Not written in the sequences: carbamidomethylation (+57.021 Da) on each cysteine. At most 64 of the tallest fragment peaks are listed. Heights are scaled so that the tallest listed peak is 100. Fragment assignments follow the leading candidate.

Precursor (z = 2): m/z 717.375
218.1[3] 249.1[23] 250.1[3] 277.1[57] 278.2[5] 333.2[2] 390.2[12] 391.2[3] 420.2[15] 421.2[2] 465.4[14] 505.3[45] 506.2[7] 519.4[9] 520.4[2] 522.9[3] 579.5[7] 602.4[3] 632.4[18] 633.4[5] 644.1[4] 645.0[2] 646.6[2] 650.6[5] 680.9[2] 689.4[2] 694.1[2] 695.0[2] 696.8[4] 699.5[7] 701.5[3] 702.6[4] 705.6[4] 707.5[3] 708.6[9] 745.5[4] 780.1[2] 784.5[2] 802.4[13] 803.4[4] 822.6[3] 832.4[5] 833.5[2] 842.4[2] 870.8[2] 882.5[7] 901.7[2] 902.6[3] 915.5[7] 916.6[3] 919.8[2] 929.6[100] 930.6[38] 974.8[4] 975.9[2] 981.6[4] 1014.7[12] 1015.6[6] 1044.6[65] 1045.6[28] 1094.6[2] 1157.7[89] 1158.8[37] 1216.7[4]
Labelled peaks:
218.1: y2
333.2: y3
420.2: y4
519.4: y5
632.4: y6
745.5: y7
929.6: y9
465.4: y9++
1044.6: y10
522.9: y10++
1157.7: y11
579.5: y11++
277.1: b2
390.2: b3
505.3: b4
602.4: b5
689.4: b6
802.4: b7
915.5: b8
1014.7: b9
1216.7: b11
784.5: b7-H2O
249.1: a2
708.6: prec-H2O++
391.2: b3 isotope
421.2: y4 isotope
506.2: b4 isotope
520.4: y5 isotope
633.4: y6 isotope
803.4: b7 isotope
916.6: b8 isotope
930.6: y9 isotope
1015.6: b9 isotope
1045.6: y10 isotope
1158.8: y11 isotope
Peptide: FEIDPSILVSDAK [99%]
Modified residues: none | Molecular formula: C65H104N14O22 | Theoretical neutral mass: 1432.7450 Da | Intensity explained: 87% | Bond coverage: 10 of 12 | Source protein: Pherophorin domain-containing protein (CHLRE_06g263700v5, A0A2K3DMU5) | Protein positions: 108-120 | Protein's organism: Chlamydomonas reinhardtii | Order not fixed by the main ion series: F1-E2, A12-K13

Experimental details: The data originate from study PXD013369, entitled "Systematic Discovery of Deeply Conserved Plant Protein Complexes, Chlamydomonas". The sample was obtained from Chlamydomonas reinhardtii. Conditions of this sample: run type: fraction series; strain: UTEX 2337 (cell wall-less); material: whole cells; extract: nuclear extract (CelLytic PN kit); method: size exclusion fractionation (BioSep-SEC-s4000), Orbitrap Fusion; fraction: 34. Proteins were proteolysed with trypsin. The fragment scans are low resolution (about ±0.5 m/z).